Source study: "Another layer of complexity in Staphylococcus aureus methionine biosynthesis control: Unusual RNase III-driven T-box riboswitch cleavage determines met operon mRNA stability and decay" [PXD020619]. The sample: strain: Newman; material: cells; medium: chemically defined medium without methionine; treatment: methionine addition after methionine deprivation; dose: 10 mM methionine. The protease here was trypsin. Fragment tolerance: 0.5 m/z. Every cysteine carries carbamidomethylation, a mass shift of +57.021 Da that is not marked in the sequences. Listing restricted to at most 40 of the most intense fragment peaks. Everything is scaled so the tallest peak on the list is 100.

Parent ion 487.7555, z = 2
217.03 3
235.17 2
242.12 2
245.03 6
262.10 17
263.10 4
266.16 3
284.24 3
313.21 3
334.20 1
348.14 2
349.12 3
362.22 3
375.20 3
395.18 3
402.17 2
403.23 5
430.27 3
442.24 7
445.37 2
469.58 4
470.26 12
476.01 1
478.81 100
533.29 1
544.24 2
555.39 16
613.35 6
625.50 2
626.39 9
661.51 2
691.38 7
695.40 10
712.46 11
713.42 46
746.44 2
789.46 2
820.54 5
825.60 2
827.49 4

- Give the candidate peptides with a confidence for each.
  #1 FNSAIEASK[+8.0142], 99%

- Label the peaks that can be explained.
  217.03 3 none
235.17 2 none
242.12 2 none
245.03 6 b2-NH3
262.10 17 b2
263.10 4 none
266.16 3 none
284.24 3 none
313.21 3 y3
334.20 1 none
348.14 2 none
349.12 3 b3
362.22 3 none
375.20 3 none
395.18 3 none
402.17 2 b4-H2O
403.23 5 b4-NH3
430.27 3 none
442.24 7 y4
445.37 2 none
469.58 4 none
470.26 12 none
476.01 1 none
478.81 100 prec-H2O++
533.29 1 b5
544.24 2 none
555.39 16 y5
613.35 6 none
625.50 2 none
626.39 9 y6
661.51 2 none
691.38 7 none
695.40 10 y7-H2O
712.46 11 none
713.42 46 y7
746.44 2 none
789.46 2 none
820.54 5 b8
825.60 2 none
827.49 4 y8

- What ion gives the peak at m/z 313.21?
  The signal at m/z 313.21 corresponds to y3, namely the last 3 residues (ASK), charge 1+.

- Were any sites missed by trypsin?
  Missed sites: 0.